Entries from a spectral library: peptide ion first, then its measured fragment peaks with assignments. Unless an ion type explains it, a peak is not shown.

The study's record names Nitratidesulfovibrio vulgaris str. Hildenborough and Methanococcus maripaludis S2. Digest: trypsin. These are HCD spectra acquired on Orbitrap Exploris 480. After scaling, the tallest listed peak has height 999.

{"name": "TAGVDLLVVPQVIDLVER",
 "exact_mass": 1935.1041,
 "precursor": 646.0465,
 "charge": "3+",
 "mass": [101.0719, 102.0557, 145.0980, 173.0930, 175.1202, 185.1656, 197.1286, 198.1250, 201.1245, 213.1616, 226.1193, 229.1198, 230.1150, 304.1629, 325.1891, 342.2050, 385.2175, 403.2313, 444.2101, 477.2791, 477.7747, 486.2846, 516.3149, 526.2951, 534.8086, 539.2838, 553.3018, 557.2972, 584.3423, 631.3436, 642.3813, 652.3683, 670.3806, 744.4270, 751.4403, 769.4492, 843.4971, 868.5126, 954.5276, 971.5598, 1068.6100, 1093.6417, 1167.6797, 1266.7557],
 "i": [53, 25, 100, 82, 84, 32, 44, 67, 49, 33, 418, 66, 66, 35, 153, 87, 31, 70, 67, 67, 28, 31, 215, 166, 718, 155, 61, 112, 62, 407, 94, 197, 280, 565, 138, 202, 606, 71, 70, 186, 999, 32, 97, 51],
 "annotation": ["imm. Q", "imm. E", "a2+", "b2+", "y1+", "int(LV-CO)", "int(VP)", "int(PQ-CO)", "int(DL-CO)", "int(LV)", "int(PQ)", "int(DL)", "b3+", "y2+", "int(VPQ)", "int(DLL)", "y3-H2O+", "y3+", "b5+", "y8-H2O++", "y8-NH3++", "y8++", "y4+", "y9-NH3++", "y9++", "b6-H2O+", "int(PQVID)", "b6+", "y10++", "y5+", "a7+", "b7-H2O+", "b7+", "y6+", "b8-H2O+", "b8+", "y7+", "b9+", "y8-NH3+", "y8+", "y9+", "b11+", "y10+", "y11+"]}
Match probability: 99%

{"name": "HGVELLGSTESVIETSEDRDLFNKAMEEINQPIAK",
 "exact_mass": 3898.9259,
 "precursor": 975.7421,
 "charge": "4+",
 "mass": [110.0714, 129.1023, 147.1131, 195.0880, 218.1505, 294.1562, 423.1985, 428.2880, 536.2837, 546.7700, 596.3063, 649.3683, 670.3911, 706.3963, 783.4786, 910.1272, 912.5168, 971.2320, 1023.5055, 1041.5585, 1084.5369, 1092.5350, 1110.5389, 1122.2281, 1134.5580, 1158.2267, 1172.5979, 1174.5896, 1208.0889, 1225.1029, 1243.6367, 1265.1141],
 "i": [802, 663, 296, 653, 432, 443, 452, 968, 640, 458, 372, 999, 444, 297, 383, 737, 579, 371, 246, 698, 617, 372, 390, 334, 465, 326, 875, 363, 516, 258, 713, 606],
 "annotation": ["imm. H", "y1-H2O+", "y1+", "b2+", "y2+", "b3+", "b4+", "y4+", "b5+", "b11-H2O++", "b12-H2O++", "b6+", "y6+", "b7+", "y7+", "b25+++", "y8+", "precursor-H2O++++", "b10+", "y9+", "y29+++", "b11-H2O+", "b11+", "y30+++", "b21++", "b31+++", "y10+", "y20++", "b22++", "y21++", "y11+", "b23++"]}
Match probability: 99%